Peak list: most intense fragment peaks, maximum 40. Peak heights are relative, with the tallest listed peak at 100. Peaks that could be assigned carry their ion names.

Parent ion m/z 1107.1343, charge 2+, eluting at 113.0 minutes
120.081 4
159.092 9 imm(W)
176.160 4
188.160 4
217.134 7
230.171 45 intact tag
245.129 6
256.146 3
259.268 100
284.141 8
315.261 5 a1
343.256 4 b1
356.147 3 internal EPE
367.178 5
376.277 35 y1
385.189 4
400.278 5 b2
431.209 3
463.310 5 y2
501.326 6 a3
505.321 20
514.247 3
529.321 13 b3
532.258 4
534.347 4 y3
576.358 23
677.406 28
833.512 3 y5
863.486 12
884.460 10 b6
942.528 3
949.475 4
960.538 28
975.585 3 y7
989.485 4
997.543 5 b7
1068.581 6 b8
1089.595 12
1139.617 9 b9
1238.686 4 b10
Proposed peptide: [TMT6plex]-IGEPEEIAAVAAWLASK[TMT6plex]
Confidence in the match: 99%
Could also be: none
Calculated mass: 2212.2509 Da | Error: +1.4 ppm | Explained intensity: 37% | Bond coverage: 12 of 16 | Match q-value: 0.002 | Protein match: Glucose 1-dehydrogenase (gdh, P12310) | Position in protein: 218-234 | Organism: Bacillus subtilis | Neutral mass: 2212.254 Da | Termini: one end was not made by the enzyme | Residues whose order the peaks leave open: P4-E6, W13-L14

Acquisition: This one is from Bacillus subtilis PY79. Recorded for this sample: strain: PY79; material: mature spores; extract: high pH reversed-phase peptide fraction; fraction: 6. Proteins were cut into peptides with trypsin. The instrument in this experiment was Orbitrap Fusion.